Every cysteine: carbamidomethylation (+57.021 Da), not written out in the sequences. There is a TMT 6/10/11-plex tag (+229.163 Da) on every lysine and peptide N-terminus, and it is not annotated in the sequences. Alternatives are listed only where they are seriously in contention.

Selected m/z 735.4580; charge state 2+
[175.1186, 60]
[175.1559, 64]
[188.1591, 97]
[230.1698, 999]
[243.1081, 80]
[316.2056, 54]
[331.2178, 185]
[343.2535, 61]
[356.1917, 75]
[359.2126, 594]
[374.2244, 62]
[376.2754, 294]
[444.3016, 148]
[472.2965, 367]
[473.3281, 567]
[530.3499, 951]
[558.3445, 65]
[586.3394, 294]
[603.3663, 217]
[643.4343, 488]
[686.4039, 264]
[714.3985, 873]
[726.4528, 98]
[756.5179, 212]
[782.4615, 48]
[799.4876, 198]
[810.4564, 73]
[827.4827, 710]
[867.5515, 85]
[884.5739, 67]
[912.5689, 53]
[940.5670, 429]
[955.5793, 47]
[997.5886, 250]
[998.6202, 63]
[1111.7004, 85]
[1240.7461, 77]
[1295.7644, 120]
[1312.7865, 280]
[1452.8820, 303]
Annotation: 376.2754 y1 +K, 473.3281 y2 +P, 530.3499 y3 +G, 643.4343 y4 +L, 756.5179 y5 +L, 884.5739 y6 +Q, 998.6202 y7 +N, 1111.7004 y8 +L, 359.2126 b1 +E, 472.2965 b2 +L, 586.3394 b3 +N, 714.3985 b4 +Q, 827.4827 b5 +L, 940.5670 b6 +L, 997.5886 b7 +G, 867.5515 y6-NH3, 810.4564 b5-NH3, 331.2178 a1, 444.3016 a2, 558.3445 a3, 686.4039 a4, 799.4876 a5, 912.5689 a6, 726.4528 prec-H2O++, 243.1081 int(NQ), 356.1917 int(LNQ), 230.1698 tag ion
Peptide call: ELNQLLGPK (prob. 99%)
Calculated monoisotopic mass: 1468.9019 Da
Protein: N-acyl-aromatic-L-amino acid amidohydrolase (carboxylate-forming) (Acy3, Q91XE4)
Organism: Mus musculus
Observed mass: 1468.901 Da
Residues whose order the peaks leave open: none

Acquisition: The sample is from Mus musculus. The sample: strain: C57BL/6J; genotype: wild type. The sample was digested using trypsin. Measurements were performed with Orbitrap Fusion Lumos as the instrument.